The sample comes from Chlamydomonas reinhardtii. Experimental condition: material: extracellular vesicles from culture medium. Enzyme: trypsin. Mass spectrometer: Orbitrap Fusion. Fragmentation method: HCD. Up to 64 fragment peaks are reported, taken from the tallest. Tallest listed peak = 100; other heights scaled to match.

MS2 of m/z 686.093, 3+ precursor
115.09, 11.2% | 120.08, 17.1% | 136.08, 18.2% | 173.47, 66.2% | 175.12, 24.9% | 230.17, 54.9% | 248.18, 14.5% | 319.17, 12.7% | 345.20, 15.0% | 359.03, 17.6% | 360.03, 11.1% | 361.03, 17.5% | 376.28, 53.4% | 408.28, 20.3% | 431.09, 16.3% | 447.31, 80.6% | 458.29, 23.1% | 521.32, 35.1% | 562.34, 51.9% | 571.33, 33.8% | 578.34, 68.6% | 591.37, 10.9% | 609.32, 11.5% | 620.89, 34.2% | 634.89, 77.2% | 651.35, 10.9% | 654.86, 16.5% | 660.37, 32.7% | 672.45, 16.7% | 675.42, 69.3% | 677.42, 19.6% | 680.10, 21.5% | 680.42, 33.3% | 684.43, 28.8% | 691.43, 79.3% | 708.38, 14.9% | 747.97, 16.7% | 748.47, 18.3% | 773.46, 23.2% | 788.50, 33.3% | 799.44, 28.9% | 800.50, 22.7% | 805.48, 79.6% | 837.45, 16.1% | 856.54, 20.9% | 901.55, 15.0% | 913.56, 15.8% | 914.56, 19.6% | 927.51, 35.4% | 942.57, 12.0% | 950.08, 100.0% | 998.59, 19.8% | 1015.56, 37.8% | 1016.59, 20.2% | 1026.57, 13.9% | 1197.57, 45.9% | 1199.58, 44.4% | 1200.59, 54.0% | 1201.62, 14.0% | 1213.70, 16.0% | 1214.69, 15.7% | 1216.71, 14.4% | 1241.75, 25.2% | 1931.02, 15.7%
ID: (tmt)-DIK(tmt)PENLLLDAK(tmt)
Estimated probability: 50%
Runners-up: (tmt)-DLK(tmt)PENLLLDAK(tmt) (50%)
I/L variants: identical fragment masses.
Observed mass: 2055.257 Da
Explained peaks for the leading candidate: 447.31 [y2] | 805.48 [b10^2] | 691.43 [b8^2] | 634.89 [b7^2] | 675.42 [y4] | 578.34 [b6^2] | 230.17 [whole tag] | 376.28 [y1] | 562.34 [y3] | 521.32 [b5^2] | 680.42 [precursor-17^3] | 788.50 [y5] | 1241.75 [y9] | 458.29 [b2] | 680.10 [precursor-18^3] | 856.54 [y11^2] | 408.28 [b3^2] | 748.47 [b9^2 isotope] | 747.97 [b9^2] | 345.20 [b1]